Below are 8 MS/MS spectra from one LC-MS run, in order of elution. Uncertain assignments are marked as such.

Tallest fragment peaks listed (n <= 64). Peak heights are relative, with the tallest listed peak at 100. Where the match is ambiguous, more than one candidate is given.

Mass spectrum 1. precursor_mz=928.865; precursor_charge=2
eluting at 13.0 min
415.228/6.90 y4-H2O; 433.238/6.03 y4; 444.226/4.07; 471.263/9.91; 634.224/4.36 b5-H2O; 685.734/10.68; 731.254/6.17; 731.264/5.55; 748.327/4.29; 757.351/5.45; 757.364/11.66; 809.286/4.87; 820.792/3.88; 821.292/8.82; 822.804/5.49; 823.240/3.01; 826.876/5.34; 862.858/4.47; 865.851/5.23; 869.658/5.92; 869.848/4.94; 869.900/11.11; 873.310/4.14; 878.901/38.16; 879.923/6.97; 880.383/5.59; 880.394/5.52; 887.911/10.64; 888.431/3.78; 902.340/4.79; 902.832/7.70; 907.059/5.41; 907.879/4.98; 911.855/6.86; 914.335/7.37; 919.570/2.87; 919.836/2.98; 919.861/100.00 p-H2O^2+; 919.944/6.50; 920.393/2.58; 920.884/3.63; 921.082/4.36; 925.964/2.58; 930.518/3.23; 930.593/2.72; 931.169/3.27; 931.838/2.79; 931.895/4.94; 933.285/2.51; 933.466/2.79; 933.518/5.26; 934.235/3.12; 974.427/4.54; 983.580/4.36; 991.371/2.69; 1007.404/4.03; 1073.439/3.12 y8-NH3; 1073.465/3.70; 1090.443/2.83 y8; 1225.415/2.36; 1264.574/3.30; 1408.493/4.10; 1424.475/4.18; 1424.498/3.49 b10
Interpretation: ETYEEDREY(ph)ESQAK [less likely] or ETY(ph)EEDREYESQAK [less likely] or ET(ph)YEEDREYESQAK [less likely]
Localization is not certain.

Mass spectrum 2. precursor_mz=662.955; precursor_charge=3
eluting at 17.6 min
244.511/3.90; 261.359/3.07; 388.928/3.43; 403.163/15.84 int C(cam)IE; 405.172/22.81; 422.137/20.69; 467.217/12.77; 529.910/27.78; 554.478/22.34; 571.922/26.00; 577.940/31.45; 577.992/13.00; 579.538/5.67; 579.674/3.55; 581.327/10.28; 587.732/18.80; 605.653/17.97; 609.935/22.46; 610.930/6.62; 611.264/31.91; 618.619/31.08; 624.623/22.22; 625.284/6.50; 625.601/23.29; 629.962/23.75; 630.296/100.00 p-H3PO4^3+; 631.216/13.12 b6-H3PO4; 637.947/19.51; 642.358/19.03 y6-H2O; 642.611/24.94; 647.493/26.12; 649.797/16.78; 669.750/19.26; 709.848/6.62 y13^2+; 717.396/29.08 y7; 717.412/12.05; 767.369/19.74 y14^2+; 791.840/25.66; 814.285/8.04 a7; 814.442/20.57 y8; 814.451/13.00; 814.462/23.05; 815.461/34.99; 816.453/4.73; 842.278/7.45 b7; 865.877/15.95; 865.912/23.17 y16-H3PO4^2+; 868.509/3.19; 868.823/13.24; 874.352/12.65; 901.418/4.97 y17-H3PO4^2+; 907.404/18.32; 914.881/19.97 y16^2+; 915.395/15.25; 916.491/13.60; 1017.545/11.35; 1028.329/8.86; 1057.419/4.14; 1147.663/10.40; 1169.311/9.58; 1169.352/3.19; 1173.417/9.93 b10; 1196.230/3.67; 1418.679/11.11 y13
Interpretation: SAS(ph)QDC(cam)IETTPGAQEGKK [more likely than not] or S(ph)ASQDC(cam)IETTPGAQEGKK [less likely]
Localization is not certain.
Source protein: Amyloid-beta A4 precursor protein-binding family A member 2 (APBA2, Q99767)

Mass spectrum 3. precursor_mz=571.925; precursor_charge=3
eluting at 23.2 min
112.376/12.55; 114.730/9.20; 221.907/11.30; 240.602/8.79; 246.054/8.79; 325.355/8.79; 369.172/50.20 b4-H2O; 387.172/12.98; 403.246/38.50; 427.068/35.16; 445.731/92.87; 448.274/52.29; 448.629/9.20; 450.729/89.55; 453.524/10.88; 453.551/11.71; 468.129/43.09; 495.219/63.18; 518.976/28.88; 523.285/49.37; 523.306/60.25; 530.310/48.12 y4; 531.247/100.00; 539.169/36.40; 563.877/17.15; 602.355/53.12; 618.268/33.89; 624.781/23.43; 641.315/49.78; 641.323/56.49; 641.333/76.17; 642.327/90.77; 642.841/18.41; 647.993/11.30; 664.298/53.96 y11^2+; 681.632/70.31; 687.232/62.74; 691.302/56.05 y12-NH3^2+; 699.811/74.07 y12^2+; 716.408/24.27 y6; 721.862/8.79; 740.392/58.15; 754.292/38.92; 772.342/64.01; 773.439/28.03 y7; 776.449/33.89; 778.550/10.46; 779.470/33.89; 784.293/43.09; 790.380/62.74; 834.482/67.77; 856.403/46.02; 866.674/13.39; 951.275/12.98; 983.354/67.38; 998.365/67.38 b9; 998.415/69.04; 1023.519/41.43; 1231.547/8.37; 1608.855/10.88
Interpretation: DSLASHY(ph)SGVSQNIR [highly likely]
PTMs: phosphorylation on Y7
Calculated mass: 1712.7519 Da
Source protein: 5'-3' DNA helicase ZGRF1 (ZGRF1, Q86YA3)

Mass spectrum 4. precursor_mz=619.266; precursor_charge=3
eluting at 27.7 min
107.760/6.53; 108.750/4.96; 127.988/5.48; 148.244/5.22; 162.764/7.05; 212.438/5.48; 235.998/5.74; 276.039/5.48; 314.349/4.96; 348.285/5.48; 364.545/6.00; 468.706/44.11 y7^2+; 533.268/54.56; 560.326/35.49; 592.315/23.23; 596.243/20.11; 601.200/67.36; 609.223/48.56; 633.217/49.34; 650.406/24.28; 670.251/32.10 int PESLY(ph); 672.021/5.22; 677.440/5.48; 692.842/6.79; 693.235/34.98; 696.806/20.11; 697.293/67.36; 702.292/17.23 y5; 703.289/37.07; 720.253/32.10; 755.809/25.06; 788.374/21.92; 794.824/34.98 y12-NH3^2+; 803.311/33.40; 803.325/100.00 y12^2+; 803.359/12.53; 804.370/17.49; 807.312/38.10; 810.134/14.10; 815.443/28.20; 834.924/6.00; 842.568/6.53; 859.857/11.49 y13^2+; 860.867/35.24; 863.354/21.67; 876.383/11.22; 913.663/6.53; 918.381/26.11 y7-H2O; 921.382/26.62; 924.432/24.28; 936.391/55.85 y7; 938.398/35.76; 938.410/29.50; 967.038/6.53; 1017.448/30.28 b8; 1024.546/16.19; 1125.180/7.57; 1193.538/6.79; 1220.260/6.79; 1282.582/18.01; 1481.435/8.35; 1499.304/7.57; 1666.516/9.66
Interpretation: HLPESLY(ph)PHTY(ph)NPK [highly likely]
PTMs: phosphorylation on Y7 and phosphorylation on Y11
Calculated mass: 1854.7743 Da
Source protein: DNA topoisomerase 2-binding protein 1 (TOPBP1, Q92547)

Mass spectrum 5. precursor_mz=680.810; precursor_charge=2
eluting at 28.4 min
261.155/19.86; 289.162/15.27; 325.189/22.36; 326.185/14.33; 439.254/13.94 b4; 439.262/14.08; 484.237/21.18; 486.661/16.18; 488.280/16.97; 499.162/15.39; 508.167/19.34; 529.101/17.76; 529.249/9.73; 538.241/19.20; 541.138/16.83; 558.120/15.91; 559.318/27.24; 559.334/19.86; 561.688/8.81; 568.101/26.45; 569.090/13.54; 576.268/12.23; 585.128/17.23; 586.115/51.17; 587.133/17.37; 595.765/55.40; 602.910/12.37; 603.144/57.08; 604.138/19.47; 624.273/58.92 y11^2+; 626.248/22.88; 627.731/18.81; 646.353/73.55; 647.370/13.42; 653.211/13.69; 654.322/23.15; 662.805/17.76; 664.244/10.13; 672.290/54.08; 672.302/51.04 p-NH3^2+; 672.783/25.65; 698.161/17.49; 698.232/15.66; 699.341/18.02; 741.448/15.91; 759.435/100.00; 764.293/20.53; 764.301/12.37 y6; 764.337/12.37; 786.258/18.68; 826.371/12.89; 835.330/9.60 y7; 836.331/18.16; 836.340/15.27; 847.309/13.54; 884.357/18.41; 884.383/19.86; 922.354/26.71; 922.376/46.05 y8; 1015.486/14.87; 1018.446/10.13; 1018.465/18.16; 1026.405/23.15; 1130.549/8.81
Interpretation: LPDISATY(ph)ASSR [more likely than not]

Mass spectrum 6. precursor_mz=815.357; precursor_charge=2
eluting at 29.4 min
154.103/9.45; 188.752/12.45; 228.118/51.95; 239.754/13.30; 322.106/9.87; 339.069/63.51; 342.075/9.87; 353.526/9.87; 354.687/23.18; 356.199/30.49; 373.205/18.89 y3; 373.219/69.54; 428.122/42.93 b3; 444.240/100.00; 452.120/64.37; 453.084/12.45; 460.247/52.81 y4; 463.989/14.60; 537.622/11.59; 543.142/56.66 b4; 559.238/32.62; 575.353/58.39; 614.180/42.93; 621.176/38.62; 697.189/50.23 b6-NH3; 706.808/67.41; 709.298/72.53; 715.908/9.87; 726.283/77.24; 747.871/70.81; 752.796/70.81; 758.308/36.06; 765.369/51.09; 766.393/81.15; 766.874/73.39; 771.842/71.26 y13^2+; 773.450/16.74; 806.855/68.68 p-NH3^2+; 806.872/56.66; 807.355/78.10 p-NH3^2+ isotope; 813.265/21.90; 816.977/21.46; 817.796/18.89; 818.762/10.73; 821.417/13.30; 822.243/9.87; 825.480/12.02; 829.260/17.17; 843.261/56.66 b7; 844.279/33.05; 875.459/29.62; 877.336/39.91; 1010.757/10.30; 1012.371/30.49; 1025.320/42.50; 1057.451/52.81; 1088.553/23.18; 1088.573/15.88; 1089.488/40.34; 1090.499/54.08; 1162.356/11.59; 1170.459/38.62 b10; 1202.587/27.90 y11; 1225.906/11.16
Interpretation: SPY(ph)DGNETLLSPEK [highly likely]
PTMs: phosphorylation on Y3
Calculated mass: 1628.6971 Da
Source protein: Queuine tRNA-ribosyltransferase catalytic subunit 1 (QTRT1, Q9BXR0)

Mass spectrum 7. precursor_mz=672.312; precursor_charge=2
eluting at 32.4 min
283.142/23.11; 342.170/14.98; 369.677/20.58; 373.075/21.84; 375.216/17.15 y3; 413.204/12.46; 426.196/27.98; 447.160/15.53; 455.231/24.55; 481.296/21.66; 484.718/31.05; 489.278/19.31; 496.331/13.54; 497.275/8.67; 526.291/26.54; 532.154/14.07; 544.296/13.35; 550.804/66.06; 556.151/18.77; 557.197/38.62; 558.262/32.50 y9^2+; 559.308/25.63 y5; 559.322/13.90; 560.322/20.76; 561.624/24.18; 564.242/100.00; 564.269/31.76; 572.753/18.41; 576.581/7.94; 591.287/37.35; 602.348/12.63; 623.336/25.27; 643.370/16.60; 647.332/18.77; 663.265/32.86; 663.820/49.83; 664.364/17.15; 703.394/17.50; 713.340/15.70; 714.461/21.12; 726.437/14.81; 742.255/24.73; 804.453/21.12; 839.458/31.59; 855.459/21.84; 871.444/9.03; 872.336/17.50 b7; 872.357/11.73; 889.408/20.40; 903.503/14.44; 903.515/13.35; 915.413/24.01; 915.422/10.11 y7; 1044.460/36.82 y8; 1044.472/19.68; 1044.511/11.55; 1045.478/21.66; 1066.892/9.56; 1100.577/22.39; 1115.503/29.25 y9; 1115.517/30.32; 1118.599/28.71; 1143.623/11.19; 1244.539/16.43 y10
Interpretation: VEAEY(ph)LSPLDK [highly likely]
PTMs: phosphorylation on Y5
Calculated mass: 1342.6058 Da
Source protein: Zinc finger protein 217 (ZNF217, O75362)

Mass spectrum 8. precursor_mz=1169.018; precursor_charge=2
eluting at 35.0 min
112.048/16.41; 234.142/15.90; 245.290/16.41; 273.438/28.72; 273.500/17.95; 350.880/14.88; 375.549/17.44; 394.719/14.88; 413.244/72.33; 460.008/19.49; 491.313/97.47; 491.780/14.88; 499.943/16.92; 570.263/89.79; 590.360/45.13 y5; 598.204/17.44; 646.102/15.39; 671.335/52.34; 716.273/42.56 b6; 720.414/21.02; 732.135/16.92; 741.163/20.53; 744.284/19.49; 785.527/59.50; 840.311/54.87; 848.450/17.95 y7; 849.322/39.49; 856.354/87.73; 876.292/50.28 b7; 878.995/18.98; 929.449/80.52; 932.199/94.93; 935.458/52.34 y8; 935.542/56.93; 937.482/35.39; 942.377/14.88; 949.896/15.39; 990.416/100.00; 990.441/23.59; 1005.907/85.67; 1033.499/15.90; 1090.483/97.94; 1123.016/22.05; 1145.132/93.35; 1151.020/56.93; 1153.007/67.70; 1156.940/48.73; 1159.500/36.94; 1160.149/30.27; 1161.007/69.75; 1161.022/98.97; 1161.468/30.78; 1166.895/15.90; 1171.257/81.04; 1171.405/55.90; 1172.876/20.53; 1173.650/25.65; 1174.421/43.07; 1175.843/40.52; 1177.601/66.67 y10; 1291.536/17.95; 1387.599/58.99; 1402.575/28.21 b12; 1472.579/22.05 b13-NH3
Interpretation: ASTVNY(ph)C(cam)GLNEISEETTIQK [highly likely]
PTMs: phosphorylation on Y6 and carbamidomethylation on C7
Calculated mass: 2336.0243 Da
Source protein: Centrosomal protein of 44 kDa (CEP44, Q9C0F1)

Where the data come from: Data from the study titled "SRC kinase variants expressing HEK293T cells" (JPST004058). The sample analysed here came from Homo sapiens. Conditions of this sample: strain: HEK293T; material: cell lysate; extract: TiO2 phosphopeptide enrichment. Proteolytic enzyme: trypsin.